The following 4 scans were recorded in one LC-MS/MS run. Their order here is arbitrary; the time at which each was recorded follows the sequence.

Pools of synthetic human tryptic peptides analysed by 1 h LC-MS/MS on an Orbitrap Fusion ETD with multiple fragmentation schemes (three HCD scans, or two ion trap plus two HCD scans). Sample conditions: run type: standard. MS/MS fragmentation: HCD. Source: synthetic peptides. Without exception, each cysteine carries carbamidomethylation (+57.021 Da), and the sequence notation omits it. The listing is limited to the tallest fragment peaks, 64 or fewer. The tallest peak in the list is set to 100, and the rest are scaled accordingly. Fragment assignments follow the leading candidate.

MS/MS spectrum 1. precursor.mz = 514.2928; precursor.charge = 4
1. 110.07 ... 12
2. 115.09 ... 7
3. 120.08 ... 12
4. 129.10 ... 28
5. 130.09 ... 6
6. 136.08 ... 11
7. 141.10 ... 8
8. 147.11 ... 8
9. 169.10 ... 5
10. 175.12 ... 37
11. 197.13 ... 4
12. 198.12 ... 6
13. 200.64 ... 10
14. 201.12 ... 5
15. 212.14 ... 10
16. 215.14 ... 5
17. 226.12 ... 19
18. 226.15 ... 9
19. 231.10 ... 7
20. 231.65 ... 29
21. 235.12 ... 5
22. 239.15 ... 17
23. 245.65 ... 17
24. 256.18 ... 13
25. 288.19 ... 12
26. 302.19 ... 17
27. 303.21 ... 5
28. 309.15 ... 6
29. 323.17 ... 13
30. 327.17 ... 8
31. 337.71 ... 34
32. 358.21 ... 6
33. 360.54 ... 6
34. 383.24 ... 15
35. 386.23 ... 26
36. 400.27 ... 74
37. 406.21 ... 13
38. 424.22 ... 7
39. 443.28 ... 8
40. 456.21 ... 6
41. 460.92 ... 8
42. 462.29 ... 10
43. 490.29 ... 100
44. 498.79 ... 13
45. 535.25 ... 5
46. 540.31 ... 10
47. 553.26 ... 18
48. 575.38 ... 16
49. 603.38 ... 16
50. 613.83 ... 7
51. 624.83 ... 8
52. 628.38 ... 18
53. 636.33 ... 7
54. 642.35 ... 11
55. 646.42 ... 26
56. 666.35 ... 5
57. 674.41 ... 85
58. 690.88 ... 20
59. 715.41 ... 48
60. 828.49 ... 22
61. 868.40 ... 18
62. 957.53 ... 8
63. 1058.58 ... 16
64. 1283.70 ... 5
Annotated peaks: y1 +R = 175.12 | y2 +K = 303.21 | y3 +P = 400.27 | y3^2 = 200.64 | y5 +DI = 628.38 | y6 +S = 715.41 | y6^2 = 358.21 | y7 +I = 828.49 | y8 +E = 957.53 | y9 +T = 1058.58 | y11 +PQ = 1283.70 | y11^2 = 642.35 | y12^2 +P = 690.88 | y12^3 = 460.92 | b2 +VR = 256.18 | b4 +PH = 490.29 | b4^2 = 245.65 | b5 +I = 603.38 | b5^2 = 302.19 | b6 +A = 674.41 | b6^2 = 337.71 | b7^2 +P = 386.23 | b9^2 +PQ = 498.79 | b11^2 +TE = 613.83 | y3-NH3 = 383.24 | b2-NH3 = 239.15 | b2-NH3^2 = 120.08 | b10-H2O^2 = 540.31 | a4 = 462.29 | a5 = 575.38 | a6 = 646.42 | int AP-CO = 141.10 | int AP = 169.10 | int PQ-CO = 198.12 | int IS = 201.12 | int PQ = 226.12 | int PK = 226.15 | int TE = 231.10 | int PH = 235.12 | int PQT-H2O = 309.15 | int PPQ = 323.17 | int PQT = 327.17 | int PPQT = 424.22 | int PQTE = 456.21 | int PPQTE = 553.26 | imm H = 110.07
Peptide call: VRPHIAPPQTEISDIPKR
Posterior probability: 99%
Also possible: none in contention
Elution time: 27.8 minutes

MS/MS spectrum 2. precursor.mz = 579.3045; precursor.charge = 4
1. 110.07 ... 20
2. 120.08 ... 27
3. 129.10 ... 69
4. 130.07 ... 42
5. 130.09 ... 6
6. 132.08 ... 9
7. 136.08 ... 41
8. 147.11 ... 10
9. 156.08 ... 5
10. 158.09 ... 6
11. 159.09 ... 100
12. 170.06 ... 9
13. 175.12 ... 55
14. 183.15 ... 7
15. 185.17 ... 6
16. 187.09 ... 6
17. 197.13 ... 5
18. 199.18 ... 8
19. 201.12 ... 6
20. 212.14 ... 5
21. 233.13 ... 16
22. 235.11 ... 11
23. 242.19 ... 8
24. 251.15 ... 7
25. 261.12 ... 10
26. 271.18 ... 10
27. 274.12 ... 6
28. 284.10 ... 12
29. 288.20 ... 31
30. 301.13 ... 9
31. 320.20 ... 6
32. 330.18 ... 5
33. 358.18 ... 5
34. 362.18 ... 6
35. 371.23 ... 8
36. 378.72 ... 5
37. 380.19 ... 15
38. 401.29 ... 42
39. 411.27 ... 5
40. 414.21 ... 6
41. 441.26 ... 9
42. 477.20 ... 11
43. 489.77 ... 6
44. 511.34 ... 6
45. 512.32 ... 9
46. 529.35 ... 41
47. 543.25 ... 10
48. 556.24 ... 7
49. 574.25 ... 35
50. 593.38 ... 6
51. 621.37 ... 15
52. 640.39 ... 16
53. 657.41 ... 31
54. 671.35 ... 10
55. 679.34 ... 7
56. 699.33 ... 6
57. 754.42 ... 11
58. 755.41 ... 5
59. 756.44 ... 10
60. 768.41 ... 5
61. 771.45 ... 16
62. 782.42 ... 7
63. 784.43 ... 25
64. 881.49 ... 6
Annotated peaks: y1 +R = 175.12 | y2 +L = 288.20 | y3 +L = 401.29 | y4 +Q = 529.35 | y5 +Q = 657.41 | y6 +N = 771.45 | b2 +LK = 242.19 | b3 +E = 371.23 | b5 +IH = 621.37 | b6 +Y = 784.43 | b7 +P = 881.49 | b8^2 +P = 489.77 | b11^2 +YTD = 679.34 | y1-NH3 = 158.09 | y2-NH3 = 271.18 | y4-NH3 = 512.32 | y6-NH3 = 754.42 | a5 = 593.38 | a6 = 756.44 | int YP-CO = 233.13 | int IH = 251.15 | int YP = 261.12 | int HY = 301.13 | int YPP = 358.18 | int EIH = 380.19 | int IHY = 414.21 | int PYTD = 477.20 | int PPYTD = 574.25 | imm H = 110.07 | imm Y = 136.08 | imm W = 159.09
Peptide call: LKEIHYPPYTDWNQQLLR
Posterior probability: 98%
Also possible: none in contention
Elution time: 40.5 minutes

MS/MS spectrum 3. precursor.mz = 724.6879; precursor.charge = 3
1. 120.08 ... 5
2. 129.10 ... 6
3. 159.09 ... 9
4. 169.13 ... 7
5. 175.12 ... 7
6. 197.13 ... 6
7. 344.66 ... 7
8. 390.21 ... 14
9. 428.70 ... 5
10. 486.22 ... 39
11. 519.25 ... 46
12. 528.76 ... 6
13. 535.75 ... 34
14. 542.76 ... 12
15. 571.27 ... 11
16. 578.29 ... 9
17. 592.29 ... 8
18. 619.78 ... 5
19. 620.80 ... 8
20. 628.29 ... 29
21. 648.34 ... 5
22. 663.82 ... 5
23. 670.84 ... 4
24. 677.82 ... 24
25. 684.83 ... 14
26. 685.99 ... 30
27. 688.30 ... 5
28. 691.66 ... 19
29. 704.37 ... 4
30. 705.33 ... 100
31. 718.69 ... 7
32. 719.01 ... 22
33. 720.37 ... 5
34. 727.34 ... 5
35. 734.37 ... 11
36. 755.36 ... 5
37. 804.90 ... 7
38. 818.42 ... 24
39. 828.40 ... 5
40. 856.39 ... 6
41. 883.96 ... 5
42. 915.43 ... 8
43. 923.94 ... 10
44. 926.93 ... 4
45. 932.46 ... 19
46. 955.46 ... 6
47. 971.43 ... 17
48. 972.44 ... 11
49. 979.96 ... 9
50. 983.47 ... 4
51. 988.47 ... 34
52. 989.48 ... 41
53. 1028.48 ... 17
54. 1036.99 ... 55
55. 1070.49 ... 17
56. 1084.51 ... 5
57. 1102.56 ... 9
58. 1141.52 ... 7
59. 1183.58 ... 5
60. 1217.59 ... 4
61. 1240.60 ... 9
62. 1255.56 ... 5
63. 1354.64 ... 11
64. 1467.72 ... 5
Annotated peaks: y1 +R = 175.12 | y3 +NT = 390.21 | y4 +E = 519.25 | y5 +W = 705.33 | y6 +L = 818.42 | y7 +N = 932.46 | y8 +G = 989.48 | y9 +L = 1102.56 | y10 +D = 1217.59 | y15^2 = 923.94 | y16^2 +E = 988.47 | y17^2 +P = 1036.99 | y17^3 = 691.66 | b2 +VP = 197.13 | b8 = 955.46 | b9 +D = 1070.49 | b9^2 = 535.75 | b10 +L = 1183.58 | b10^2 = 592.29 | b11 +G = 1240.60 | b11^2 = 620.80 | b12 +N = 1354.64 | b12^2 = 677.82 | b13 +L = 1467.72 | b13^2 = 734.37 | y5-NH3 = 688.30 | y5-NH3^2 = 344.66 | y7-NH3 = 915.43 | y16-NH3^2 = 979.96 | y17-NH3^2 = 1028.48 | a2 = 169.13 | p-NH3^3 = 719.01 | imm W = 159.09
Peptide call: VPECRLAEDLGNLWENTR
Posterior probability: 99%
Also possible: none in contention
Elution time: 47.6 minutes

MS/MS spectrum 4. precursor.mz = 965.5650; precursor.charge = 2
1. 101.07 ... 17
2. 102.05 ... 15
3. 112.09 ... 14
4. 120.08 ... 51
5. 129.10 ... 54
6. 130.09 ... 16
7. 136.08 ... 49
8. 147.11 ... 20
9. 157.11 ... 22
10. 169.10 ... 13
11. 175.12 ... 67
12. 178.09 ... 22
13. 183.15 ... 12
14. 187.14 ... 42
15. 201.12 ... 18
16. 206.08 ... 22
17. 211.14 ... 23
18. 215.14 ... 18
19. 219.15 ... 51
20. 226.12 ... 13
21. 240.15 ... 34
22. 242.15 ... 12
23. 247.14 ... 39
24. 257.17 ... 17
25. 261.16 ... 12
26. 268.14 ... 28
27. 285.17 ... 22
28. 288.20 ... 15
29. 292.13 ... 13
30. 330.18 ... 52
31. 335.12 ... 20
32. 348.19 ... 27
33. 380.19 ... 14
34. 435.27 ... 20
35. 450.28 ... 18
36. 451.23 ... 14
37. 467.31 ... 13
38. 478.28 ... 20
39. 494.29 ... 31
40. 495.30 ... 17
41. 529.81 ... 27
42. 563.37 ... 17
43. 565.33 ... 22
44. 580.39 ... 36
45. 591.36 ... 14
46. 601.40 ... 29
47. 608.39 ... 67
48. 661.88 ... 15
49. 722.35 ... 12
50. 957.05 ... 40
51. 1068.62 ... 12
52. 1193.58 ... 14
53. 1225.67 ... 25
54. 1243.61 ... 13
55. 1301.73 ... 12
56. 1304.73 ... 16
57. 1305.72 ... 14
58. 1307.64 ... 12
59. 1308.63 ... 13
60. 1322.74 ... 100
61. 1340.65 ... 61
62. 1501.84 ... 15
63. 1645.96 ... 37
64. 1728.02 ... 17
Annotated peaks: y1 +R = 175.12 | y2 +L = 288.20 | y5 +SLL = 601.40 | y12 = 1225.67 | y13 +P = 1322.74 | y13^2 = 661.88 | y16 +PLL = 1645.96 | b2 +RQ = 285.17 | b4 +PL = 495.30 | b5 +L = 608.39 | b9^2 = 494.29 | b10^2 +A = 529.81 | b11^2 +A = 565.33 | y1-H2O = 157.11 | y13-H2O = 1304.73 | y13-NH3 = 1305.72 | b2-NH3 = 268.14 | b4-NH3 = 478.28 | b5-NH3 = 591.36 | a2 = 257.17 | a4 = 467.31 | a5 = 580.39 | p-NH3^2 = 957.05 | int PPNA = 380.19 | int PPNAA = 451.23 | imm Q = 101.07 | imm E = 102.05 | imm R-NH3 = 112.09
Peptide call: RQPLLPPNAAAAESLLLR
Posterior probability: 99%
Also possible: none in contention
Elution time: 48.1 minutes